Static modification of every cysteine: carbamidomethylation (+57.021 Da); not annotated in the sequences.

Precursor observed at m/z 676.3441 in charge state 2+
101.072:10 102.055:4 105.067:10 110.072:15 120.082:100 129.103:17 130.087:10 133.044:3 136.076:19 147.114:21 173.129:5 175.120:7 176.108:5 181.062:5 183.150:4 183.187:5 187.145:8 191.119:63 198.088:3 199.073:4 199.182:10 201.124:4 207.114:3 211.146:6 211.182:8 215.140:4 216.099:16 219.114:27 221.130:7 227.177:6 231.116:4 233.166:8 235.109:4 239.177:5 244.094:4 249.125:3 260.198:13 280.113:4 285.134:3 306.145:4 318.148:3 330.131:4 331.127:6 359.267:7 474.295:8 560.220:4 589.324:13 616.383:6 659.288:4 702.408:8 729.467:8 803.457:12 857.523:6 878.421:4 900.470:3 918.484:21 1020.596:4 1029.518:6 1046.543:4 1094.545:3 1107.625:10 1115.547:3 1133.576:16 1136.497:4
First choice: AFSQDTIDDVLK, probability 99%
Chemical formula: C59H94N14O22
Calculated mass: 1350.6667 Da
Error: +5.1 ppm
Backbone bonds with an ion: 10 of 11
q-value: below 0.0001
Protein: 3-hydroxyisobutyryl-CoA hydrolase (EHD3, Q5AI24)
Protein positions: 289-300
Species: Candida albicans
Precursor neutral mass: 1350.674 Da
Order not shown by the fragments: A1-F2
Annotated peaks:
y1 147.114
y2 260.198
y3 359.267
y4 474.295
y5 589.324
y6 702.408
y7 803.457
y8 918.484
y9 1046.543
y10 1133.576
b2 219.114
b3 306.145
y1-H2O 129.103
y1-NH3 130.087
y8-H2O 900.470
y9-NH3 1029.518
a2 191.119
TI-CO internal 187.145
SQ-H2O internal 198.088
FS-CO internal 207.114
TI internal 215.140
SQ internal 216.099
FS internal 235.109
QD internal 244.094
DDV internal 330.131
SQD internal 331.127
immonium Q 101.072
immonium F 120.082

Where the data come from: The sample was prepared from Candida albicans. Sample conditions: material: isolated mitochondria; extract: FASP trypsin digest. Enzymatic digestion was performed using trypsin. Fragmentation was carried out by HCD, with LTQ Orbitrap Elite as the instrument.